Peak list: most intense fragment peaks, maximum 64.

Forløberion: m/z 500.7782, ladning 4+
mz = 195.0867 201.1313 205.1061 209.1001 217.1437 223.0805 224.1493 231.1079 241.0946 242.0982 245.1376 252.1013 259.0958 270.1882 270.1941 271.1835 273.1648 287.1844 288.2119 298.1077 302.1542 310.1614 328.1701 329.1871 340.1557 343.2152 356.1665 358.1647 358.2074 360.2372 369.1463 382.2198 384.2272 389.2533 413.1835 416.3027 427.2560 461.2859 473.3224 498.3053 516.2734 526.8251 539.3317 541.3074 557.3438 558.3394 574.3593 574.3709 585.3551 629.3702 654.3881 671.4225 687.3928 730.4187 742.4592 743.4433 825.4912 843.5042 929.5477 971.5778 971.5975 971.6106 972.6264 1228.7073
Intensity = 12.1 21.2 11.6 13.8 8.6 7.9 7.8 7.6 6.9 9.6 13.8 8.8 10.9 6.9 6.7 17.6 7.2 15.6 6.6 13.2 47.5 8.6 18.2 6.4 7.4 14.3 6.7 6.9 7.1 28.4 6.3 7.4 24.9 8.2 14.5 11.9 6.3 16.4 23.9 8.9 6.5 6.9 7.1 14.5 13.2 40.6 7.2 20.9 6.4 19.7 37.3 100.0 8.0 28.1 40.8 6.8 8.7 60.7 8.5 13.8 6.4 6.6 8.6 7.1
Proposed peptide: EPFGLVEEGAKTAPTGKRI [90%]
Modified residues: none; Theoretical neutral mass: 1999.0738 Da; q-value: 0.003; Neutral mass: 1999.084 Da; Specificity: one end was not made by the enzyme; Order taken from the database: E1-E7, E8-A10, K17-I19
Ion assignments:
270.1941 → y2-18
356.1665 → b3-18
358.1647 → internal VEE
358.2074 → internal GAKT
384.2272 → internal PTGK
413.1835 → b4-18
416.3027 → y3
473.3224 → y4
557.3438 → y5-17
574.3709 → y5
654.3881 → y6-17
671.4225 → y6
742.4592 → y7
825.4912 → y8-18
843.5042 → y8
971.5975 → y9
1228.7073 → y12

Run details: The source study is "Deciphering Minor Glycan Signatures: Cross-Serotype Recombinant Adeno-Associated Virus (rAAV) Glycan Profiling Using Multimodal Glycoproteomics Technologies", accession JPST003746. Sample details: organism: adeno-associated virus (recombinant vector); strain: AAV serotype 5; material: purified recombinant AAV vector preparation. Proteolysis: Asp-N. Instrument used: timsTOF fleX MALDI-2.